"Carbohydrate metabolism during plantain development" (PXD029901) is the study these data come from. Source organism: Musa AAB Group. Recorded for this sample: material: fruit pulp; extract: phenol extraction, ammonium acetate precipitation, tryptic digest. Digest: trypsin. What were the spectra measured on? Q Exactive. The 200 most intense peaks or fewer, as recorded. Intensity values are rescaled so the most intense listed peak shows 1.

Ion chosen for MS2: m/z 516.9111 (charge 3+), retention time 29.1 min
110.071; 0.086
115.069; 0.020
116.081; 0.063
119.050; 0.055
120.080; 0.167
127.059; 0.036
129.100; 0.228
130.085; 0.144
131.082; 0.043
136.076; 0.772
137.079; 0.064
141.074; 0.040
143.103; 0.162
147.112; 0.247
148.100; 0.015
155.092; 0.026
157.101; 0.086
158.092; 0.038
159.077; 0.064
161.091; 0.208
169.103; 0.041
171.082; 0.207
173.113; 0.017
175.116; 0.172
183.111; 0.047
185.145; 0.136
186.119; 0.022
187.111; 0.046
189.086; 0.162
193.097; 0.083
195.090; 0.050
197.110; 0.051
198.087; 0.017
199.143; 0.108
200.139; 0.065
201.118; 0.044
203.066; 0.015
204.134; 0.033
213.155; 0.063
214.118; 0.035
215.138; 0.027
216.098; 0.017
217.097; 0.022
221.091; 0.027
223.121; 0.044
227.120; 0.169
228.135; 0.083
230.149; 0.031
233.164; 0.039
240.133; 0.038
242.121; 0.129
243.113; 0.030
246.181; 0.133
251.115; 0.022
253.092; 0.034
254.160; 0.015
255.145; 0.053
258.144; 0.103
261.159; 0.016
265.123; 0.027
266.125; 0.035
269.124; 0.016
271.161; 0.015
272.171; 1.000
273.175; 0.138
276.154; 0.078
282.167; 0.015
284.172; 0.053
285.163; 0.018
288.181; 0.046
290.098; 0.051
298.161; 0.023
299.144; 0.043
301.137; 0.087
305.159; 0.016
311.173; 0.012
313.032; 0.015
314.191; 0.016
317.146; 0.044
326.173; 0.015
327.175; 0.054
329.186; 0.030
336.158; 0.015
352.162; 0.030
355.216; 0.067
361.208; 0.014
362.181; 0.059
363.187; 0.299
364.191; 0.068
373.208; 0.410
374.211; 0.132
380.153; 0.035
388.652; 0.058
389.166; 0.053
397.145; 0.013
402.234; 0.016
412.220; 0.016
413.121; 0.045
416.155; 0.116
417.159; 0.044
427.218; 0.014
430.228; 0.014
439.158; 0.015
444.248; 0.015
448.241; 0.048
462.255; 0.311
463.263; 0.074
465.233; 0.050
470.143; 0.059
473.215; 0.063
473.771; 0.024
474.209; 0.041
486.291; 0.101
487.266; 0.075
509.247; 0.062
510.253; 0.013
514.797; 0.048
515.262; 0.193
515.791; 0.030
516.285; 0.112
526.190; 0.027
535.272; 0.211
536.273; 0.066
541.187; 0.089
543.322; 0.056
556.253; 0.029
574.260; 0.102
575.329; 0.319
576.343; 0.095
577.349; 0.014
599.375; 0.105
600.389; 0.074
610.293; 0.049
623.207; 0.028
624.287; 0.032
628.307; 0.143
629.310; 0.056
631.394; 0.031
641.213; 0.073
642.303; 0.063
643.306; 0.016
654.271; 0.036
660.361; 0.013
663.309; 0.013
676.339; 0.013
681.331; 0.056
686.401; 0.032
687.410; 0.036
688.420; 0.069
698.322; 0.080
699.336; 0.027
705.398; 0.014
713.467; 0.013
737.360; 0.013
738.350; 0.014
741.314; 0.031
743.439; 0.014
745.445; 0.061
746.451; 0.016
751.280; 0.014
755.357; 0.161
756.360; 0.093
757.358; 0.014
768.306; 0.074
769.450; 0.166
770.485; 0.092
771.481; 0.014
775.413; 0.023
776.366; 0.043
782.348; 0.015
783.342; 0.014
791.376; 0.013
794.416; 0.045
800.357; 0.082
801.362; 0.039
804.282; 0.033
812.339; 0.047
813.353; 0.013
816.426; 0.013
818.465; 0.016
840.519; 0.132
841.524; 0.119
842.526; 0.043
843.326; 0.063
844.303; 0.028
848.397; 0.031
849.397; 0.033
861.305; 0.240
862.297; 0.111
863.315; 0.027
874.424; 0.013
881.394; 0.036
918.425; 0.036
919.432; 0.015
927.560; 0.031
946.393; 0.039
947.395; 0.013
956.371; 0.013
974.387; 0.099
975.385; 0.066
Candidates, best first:
#1 SDGHEDYGLLVSEK (prob. 99%)
Precursor error: +0.7 ppm
Bonds covered: 11 of 13
Neutral mass: 1547.711 Da
Explained peaks: 136.076: Imm-Y, 575.329: y5, 462.255: y4, 363.187: y3, 147.112: y1, 861.305: b8, 129.100: y1-H2O, 130.085: y1-NH3, 258.144: y2-H2O, 974.387: b9, 110.071: Imm-H, 276.154: y2, 463.263: y4 M+1, 641.213: b6, 688.420: y6, 364.191: y3 M+1, 975.385: b9 M+1, 137.079: Imm-Y M+1, 745.445: y7, 223.121: y4-NH3++, 946.393: a9, 804.282: b7, 623.207: b6-H2O, 526.190: b5, 746.451: y7 M+1, 439.158: DGHE internal, 444.248: y4-H2O, 203.066: b2, 956.371: b9-H2O, 397.145: b4, 947.395: a9 M+1